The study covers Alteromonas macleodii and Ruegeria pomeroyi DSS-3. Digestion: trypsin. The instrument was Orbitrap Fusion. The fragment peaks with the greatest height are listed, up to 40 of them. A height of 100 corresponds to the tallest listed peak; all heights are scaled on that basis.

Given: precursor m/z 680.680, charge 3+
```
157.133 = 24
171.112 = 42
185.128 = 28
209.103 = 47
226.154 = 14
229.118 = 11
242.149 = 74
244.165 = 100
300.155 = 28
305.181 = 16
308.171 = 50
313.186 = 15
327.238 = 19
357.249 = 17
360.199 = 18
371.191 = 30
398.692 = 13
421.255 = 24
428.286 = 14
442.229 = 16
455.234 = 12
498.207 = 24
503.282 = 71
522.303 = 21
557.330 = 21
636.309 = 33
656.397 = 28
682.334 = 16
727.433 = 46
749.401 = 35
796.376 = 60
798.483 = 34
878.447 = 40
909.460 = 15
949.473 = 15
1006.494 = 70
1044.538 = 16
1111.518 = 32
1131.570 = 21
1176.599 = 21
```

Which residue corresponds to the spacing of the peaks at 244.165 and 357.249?
The spacing comes out at 113.084. That corresponds to leucine or isoleucine (L/I), residue mass 113.084.

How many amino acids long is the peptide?
The peptide has 19 residues.

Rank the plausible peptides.
AHVLTC[Carbamidomethyl]NLSDMAAVEALPK
Match confidence: 99%

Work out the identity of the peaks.
244.165 y2, 357.249 y3, 428.286 y4, 557.330 y5, 656.397 y6, 727.433 y7, 1044.538 y10, 1131.570 y11, 209.103 b2, 308.171 b3, 421.255 b4, 522.303 b5, 682.334 b6, 796.376 b7, 398.692 b7^2+, 909.460 b8, 455.234 b8^2+, 1111.518 b10, 226.154 y2-18, 157.133 AL-28 internal, 171.112 AV internal, 185.128 AL internal, 229.118 VE internal, 242.149 AAV internal, 300.155 AVE internal, 371.191 AAVE internal

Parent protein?
3-oxoacyl-[acyl-carrier-protein] reductase (fabG, Q5LR56, Ruegeria pomeroyi), residues 54 to 72.

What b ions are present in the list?
b2, b3, b4, b5, b6, b7, b8 and b10.

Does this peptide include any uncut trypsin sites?
None were missed.

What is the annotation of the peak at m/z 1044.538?
You are looking at y10 at m/z 1044.538, which corresponds to the last 10 residues (DMAAVEALPK), charge 1+.